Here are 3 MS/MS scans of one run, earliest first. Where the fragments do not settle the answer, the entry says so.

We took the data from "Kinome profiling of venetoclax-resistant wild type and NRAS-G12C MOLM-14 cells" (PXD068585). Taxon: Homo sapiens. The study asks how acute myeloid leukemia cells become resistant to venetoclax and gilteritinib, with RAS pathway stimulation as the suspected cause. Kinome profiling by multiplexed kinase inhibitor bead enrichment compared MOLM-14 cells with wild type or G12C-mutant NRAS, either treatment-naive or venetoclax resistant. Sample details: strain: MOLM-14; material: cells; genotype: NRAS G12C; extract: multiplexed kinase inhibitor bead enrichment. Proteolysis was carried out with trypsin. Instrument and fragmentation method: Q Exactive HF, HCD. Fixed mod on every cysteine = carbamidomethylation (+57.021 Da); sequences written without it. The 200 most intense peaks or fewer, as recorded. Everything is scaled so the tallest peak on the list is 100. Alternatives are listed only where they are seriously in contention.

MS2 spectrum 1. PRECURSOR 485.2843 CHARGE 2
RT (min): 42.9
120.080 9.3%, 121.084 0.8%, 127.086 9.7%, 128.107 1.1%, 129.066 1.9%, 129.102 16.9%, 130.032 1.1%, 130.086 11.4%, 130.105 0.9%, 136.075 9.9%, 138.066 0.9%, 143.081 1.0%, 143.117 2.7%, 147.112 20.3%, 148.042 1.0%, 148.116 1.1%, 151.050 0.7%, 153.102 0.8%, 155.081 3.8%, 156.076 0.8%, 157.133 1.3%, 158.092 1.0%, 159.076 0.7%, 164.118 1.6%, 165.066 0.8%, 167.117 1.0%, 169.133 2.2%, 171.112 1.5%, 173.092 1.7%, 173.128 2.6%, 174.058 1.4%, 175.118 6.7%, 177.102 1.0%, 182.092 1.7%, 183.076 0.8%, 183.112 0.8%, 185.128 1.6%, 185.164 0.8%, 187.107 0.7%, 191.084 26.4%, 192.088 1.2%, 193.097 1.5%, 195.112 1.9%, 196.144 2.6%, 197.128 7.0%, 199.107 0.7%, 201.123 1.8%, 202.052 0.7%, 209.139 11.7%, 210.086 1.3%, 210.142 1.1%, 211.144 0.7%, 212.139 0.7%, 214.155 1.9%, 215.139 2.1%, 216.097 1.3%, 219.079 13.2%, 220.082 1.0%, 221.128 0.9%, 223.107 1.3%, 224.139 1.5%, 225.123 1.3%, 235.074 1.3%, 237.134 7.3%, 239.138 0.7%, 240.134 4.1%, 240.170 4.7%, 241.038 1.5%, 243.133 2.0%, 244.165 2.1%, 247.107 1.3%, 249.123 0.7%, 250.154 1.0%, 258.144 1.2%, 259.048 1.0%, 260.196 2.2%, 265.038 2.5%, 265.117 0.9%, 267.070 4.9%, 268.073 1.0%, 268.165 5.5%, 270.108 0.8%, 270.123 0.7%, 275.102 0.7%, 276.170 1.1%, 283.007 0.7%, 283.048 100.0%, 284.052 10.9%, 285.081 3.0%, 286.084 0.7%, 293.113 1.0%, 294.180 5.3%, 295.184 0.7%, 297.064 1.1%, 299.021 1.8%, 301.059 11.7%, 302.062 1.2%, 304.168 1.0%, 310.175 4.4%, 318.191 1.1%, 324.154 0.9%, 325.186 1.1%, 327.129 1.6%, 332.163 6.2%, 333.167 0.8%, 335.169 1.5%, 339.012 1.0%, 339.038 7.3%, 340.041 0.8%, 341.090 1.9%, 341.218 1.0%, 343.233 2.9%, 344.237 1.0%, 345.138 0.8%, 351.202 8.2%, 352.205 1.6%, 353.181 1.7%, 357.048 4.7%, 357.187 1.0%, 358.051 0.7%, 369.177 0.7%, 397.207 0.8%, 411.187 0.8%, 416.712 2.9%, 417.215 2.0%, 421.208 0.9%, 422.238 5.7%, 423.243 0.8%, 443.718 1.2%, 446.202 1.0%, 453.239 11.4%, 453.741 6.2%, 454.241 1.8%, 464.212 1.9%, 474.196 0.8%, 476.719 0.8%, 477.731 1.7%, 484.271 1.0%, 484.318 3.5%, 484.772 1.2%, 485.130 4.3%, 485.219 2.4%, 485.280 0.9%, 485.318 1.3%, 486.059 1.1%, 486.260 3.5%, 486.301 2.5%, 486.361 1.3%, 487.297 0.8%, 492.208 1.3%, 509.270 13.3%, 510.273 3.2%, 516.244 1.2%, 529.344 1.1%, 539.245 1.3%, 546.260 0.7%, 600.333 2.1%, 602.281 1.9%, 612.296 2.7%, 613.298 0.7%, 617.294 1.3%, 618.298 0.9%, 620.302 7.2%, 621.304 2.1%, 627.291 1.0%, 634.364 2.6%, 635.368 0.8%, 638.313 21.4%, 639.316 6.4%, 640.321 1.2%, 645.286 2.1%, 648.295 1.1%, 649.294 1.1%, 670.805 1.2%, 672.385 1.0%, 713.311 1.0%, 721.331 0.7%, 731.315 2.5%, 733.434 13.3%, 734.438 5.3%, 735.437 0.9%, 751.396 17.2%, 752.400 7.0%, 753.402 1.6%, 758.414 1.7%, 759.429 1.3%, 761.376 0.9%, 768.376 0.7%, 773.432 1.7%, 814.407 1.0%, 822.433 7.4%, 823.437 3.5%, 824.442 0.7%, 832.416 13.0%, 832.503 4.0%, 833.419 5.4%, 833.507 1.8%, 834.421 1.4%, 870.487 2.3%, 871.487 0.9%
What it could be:
1) HVVFIAQR (prob. 0.55)
What each peak is: 120.080 immonium F | 121.084 immonium F isotope | 158.092 y1-NH3 | 175.118 y1 | 209.139 a2 | 210.142 a2 isotope | 237.134 b2 | 318.191 b3-H2O | 357.187 y3-NH3 | 487.297 y4 | 634.364 y5 | 635.368 y5 isotope | 733.434 y6 | 734.438 y6 isotope | 735.437 y6 2nd isotope | 832.503 y7 | 833.507 y7 isotope
Further peaks fit a co-eluting peptide: M(ox)AIESAGFK (2+), giving 147.112 y1 | 219.079 b2 | 294.180 y2 | 332.163 b3 | 351.202 y3 | 422.238 y4 | 509.270 y5 | 638.313 y6 | 751.396 y7 | 822.433 y8

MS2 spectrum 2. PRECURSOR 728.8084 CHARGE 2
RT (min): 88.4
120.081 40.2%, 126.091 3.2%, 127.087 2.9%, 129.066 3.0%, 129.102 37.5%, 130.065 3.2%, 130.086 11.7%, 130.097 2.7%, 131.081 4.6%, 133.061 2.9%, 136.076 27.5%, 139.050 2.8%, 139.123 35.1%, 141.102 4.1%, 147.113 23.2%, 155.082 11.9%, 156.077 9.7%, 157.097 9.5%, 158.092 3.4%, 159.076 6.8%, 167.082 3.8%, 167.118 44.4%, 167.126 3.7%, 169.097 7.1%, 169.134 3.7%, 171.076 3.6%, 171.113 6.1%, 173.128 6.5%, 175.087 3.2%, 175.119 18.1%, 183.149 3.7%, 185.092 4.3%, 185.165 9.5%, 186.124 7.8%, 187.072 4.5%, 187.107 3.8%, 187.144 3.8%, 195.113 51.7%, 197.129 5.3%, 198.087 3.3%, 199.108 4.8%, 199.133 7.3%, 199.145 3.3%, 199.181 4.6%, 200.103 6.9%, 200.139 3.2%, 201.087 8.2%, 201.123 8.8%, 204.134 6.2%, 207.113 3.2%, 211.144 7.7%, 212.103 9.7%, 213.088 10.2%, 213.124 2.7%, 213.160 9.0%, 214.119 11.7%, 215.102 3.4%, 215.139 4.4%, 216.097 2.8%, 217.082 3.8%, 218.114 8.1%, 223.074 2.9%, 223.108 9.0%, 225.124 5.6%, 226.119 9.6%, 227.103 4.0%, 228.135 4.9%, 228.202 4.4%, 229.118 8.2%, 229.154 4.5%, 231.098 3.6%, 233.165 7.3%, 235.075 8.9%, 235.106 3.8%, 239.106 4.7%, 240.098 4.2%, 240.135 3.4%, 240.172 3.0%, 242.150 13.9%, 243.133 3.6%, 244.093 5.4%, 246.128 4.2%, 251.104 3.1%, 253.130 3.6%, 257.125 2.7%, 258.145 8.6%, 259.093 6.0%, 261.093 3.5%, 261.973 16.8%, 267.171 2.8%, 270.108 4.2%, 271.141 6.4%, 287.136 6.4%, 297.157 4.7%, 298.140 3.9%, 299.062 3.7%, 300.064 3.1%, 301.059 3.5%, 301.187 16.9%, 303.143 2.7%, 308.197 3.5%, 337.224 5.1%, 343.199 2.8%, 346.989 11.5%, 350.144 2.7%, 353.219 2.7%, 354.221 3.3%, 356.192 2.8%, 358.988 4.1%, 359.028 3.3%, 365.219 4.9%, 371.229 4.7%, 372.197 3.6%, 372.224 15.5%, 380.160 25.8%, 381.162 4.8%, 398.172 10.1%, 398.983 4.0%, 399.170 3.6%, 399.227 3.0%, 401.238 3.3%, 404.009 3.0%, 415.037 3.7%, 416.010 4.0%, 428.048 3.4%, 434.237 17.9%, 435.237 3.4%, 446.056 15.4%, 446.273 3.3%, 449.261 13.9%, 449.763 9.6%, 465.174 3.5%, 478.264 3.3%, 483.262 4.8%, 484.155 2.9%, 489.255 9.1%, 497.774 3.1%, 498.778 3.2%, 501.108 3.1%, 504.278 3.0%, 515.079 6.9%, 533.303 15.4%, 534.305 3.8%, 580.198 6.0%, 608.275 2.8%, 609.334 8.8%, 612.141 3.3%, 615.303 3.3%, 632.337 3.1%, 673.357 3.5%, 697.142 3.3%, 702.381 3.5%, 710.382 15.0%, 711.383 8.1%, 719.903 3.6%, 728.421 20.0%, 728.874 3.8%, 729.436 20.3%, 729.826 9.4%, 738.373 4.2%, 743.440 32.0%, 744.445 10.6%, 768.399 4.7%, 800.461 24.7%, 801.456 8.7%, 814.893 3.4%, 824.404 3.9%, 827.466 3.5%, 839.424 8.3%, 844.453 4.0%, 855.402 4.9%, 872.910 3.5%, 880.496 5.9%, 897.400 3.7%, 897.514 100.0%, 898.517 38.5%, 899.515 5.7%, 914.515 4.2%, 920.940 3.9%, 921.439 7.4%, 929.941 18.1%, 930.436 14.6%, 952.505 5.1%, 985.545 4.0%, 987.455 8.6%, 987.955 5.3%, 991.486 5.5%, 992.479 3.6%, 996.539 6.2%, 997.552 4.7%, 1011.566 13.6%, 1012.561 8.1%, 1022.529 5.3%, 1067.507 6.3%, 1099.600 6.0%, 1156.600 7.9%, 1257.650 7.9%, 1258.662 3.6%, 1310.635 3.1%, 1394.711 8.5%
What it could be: unassigned

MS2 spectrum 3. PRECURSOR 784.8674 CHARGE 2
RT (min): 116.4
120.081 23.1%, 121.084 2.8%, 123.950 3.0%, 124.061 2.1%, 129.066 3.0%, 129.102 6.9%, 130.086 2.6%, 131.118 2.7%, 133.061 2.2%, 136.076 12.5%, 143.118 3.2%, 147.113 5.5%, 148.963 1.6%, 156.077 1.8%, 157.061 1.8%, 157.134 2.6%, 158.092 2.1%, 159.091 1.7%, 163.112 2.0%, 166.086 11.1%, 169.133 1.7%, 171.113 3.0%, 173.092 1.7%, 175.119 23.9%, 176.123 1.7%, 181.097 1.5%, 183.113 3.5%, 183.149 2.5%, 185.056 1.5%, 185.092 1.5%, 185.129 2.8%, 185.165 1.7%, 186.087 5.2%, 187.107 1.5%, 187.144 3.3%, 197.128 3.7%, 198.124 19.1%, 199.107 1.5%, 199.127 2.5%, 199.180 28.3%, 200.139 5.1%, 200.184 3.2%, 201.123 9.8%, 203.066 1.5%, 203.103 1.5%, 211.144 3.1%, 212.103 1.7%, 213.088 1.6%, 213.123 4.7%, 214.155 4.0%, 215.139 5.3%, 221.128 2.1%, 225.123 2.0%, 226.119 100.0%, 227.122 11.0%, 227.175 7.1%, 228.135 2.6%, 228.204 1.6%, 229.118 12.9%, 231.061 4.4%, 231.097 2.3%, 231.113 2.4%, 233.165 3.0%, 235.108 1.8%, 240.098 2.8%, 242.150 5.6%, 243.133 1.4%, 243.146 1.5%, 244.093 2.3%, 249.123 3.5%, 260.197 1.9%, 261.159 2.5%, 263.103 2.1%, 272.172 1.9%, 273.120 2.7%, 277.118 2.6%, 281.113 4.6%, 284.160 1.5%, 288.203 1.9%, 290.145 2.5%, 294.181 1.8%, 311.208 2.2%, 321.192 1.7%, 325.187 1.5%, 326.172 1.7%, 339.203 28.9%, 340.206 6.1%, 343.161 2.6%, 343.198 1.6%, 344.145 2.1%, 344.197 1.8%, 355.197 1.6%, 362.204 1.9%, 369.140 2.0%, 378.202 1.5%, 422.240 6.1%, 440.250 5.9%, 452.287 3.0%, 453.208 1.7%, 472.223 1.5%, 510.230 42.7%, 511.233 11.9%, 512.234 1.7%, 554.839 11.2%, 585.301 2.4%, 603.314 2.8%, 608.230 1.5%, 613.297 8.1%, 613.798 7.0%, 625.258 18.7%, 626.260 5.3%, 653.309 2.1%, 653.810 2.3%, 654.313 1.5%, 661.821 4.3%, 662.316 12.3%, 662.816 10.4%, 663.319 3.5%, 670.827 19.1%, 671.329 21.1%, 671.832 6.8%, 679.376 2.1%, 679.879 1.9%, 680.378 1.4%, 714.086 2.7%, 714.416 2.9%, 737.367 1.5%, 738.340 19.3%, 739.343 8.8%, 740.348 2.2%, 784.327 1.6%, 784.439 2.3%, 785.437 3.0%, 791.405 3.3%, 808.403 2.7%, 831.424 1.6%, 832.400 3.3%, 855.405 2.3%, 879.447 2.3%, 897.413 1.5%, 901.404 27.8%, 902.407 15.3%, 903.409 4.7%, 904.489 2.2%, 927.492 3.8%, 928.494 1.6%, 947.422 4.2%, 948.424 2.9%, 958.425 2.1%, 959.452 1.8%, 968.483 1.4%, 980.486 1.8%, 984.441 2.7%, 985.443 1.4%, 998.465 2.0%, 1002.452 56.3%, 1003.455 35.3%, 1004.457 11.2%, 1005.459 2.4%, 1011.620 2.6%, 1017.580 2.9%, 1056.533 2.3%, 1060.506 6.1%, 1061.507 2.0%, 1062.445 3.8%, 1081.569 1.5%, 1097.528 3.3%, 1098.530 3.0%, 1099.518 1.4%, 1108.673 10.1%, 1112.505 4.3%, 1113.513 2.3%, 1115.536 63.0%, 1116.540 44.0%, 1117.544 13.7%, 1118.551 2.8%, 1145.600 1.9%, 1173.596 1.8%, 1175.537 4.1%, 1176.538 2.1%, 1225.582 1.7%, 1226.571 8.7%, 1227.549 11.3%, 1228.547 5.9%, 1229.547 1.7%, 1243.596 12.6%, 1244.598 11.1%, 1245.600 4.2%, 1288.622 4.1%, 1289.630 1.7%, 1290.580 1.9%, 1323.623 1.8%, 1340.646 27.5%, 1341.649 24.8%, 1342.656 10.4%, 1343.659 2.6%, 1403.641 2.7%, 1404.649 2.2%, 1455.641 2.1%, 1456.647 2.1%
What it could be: no peptide assigned